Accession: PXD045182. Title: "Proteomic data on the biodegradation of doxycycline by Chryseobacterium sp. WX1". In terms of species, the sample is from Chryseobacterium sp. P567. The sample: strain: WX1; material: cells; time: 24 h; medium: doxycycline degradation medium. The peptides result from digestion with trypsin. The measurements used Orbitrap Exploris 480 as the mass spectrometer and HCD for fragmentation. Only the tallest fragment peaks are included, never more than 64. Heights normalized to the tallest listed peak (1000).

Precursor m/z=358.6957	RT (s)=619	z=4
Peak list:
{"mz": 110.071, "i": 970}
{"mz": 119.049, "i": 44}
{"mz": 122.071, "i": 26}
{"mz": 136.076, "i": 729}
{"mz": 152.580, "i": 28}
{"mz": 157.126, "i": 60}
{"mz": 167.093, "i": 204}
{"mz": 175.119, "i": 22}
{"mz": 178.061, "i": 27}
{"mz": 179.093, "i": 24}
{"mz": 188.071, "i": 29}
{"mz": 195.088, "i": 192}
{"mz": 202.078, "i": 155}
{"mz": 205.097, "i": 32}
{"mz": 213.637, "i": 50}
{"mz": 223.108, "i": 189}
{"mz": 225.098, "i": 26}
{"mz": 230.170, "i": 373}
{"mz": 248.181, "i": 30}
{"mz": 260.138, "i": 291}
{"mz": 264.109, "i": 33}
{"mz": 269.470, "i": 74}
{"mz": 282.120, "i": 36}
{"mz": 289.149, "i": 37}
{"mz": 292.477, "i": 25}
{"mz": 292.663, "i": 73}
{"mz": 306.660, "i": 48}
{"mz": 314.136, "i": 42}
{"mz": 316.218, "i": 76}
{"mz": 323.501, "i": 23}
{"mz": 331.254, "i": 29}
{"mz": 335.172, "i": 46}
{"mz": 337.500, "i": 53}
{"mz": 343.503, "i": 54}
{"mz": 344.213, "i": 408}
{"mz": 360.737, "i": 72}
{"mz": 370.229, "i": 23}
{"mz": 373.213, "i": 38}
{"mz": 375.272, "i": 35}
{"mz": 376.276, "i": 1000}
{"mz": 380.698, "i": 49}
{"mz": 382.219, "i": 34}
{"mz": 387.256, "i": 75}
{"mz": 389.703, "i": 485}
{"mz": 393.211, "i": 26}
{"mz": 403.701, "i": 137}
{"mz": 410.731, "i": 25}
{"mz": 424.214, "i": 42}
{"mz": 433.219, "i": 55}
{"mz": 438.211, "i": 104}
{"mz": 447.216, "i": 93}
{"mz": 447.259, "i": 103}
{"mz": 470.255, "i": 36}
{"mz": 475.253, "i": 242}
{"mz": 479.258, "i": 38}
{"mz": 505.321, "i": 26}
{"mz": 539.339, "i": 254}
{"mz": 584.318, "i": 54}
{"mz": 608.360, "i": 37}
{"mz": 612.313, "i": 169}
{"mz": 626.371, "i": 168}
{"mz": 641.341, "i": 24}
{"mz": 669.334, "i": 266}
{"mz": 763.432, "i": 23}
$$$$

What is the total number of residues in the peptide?
8 residues long.

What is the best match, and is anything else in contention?
1) [+229.1629]-NMHGHSYK[+229.1629]	very strong, 99%

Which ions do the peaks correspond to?
376.276 [y1+], 110.071 [immonium H], 136.076 [immonium Y], 344.213 [b1+], 230.170 [tag ion], 669.334 [b4+], 539.339 [y2+], 475.253 [b2+], 167.093 [int HG-CO], 195.088 [int HG], 612.313 [b3+], 626.371 [y3+], 403.701 [b5++], 438.211 [b6-H2O++], 447.259 [a2+], 447.216 [b6++], 316.218 [a1+], 269.470 [b5+++], 584.318 [a3+], 306.660 [b3++], 335.172 [b4++], 373.213 [y4-H2O++], 479.258 [y6++], 608.360 [y3-H2O+], 282.120 [int GHS], 470.255 [y6-H2O++], 382.219 [y4++], 264.109 [int GHS-H2O], 225.098 [int HS], 410.731 [y5++], 641.341 [a4+], 763.432 [y4+]

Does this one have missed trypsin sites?
No.

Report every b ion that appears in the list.
b1, b2, b3, b4, b5 and b6.

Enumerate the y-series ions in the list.
y1, y2, y3, y4, y5 and y6.

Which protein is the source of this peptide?
6-carboxy-5,6,7,8-tetrahydropterin synthase (EG352_10965, A0A5R9PNX5, Chryseobacterium indologenes), residues 25 to 32; the same sequence is also encoded elsewhere (other genes: 5).